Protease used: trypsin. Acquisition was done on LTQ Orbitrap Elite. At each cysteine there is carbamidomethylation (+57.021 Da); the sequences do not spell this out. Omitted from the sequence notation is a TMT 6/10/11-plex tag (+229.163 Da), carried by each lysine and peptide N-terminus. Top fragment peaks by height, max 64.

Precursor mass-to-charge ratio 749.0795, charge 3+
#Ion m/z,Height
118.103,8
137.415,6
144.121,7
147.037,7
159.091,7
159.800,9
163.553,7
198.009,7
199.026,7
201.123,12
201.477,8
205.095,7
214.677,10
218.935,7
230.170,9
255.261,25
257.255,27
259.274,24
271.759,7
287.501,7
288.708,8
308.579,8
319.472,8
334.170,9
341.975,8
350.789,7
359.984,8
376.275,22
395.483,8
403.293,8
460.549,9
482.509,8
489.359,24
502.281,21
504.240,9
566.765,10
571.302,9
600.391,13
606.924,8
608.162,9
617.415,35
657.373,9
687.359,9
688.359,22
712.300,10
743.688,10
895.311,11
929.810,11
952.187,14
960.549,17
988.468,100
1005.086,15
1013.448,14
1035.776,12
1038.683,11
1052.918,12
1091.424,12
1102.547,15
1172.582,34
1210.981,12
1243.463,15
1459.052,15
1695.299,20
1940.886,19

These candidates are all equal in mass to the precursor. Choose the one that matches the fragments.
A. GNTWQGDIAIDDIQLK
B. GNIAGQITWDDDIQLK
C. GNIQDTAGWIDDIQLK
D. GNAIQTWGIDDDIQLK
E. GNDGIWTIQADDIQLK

Final answer: A, GNTWQGDIAIDDIQLK. Totals of matched b and y ions: 8 for A, 4 for B, 5 for C, 4 for D and 4 for E.

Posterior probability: 99%
Peak annotations:
- immonium W, 159.091
- whole tag, 230.170
- y1, 376.275
- y2, 489.359
- b3, 502.281
- y3-NH3, 600.391
- y3, 617.415
- b4, 688.359
- y6, 960.549
- b7, 988.468
- b9, 1172.582